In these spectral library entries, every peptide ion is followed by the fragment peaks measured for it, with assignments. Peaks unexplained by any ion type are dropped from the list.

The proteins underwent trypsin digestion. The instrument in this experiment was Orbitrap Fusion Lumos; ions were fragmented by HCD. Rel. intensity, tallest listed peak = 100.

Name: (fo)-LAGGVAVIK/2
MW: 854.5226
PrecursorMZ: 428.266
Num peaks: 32
101.070 4 internal AG-CO
129.065 5 internal AG
129.101 17 y1-H2O
130.085 14 y1-NH3
147.112 30 y1
171.112 6 internal VA
185.127 5 a2
195.112 5 b2-H2O
213.122 47 b2
214.117 12 internal GGV
228.133 13 internal GVA
242.185 7 y2-H2O
260.195 50 y2
270.143 26 b3
270.180 7 internal VAV
285.154 56 internal AGGV
309.154 5 b4-H2O
327.165 24 b4
327.201 17 internal GVAV
359.263 19 y3
398.237 9 a5
408.222 13 b5-H2O
419.261 9 precursor-H2O++
426.232 16 b5
430.300 33 y4
479.259 30 b6-H2O
497.268 6 b6
529.368 10 y5
578.326 11 b7-H2O
586.389 36 y6
643.409 100 y7
714.446 7 y8
Match confidence: 90%

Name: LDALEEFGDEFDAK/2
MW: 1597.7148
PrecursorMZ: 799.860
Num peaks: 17
218.148 24 y2
229.117 58 b2
243.132 13 internal LE
300.154 100 b3
333.176 13 y3
385.241 19 a4
413.241 12 b4
480.242 22 y4
609.283 27 y5
724.312 11 y6
781.330 60 y7
928.397 62 y8
1039.424 13 y9-H2O
1057.439 68 y9
1168.469 19 y10-H2O
1186.481 72 y10
1299.562 19 y11
Match confidence: 99%

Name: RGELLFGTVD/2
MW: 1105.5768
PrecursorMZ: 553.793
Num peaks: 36
120.080 19 imm. F
131.081 3 internal GT-CO
134.044 4 y1
141.065 3 internal GT-H2O
159.076 2 internal GT
173.127 6 internal TV-CO
183.112 1 internal TV-H2O
201.122 5 internal TV
205.096 3 internal FG
233.112 29 y2
285.173 2 b5++
288.133 21 internal FGT-H2O
306.144 4 internal FGT
343.171 4 b3
358.706 6 b6++
373.170 2 y4-H2O
387.217 4 b7++
391.181 1 y4
428.260 2 a4
428.736 5 b8-H2O++
437.741 4 b8++
456.255 16 b4
520.237 1 y5-H2O
538.249 1 y5
541.344 13 a5
551.328 1 b5-H2O
569.338 96 b5
688.411 16 a6
716.405 43 b6
745.432 5 a7
773.427 41 b7
846.479 34 a8
856.463 100 b8-H2O
874.473 80 b8
945.547 7 a9
973.542 4 b9
Match confidence: 99%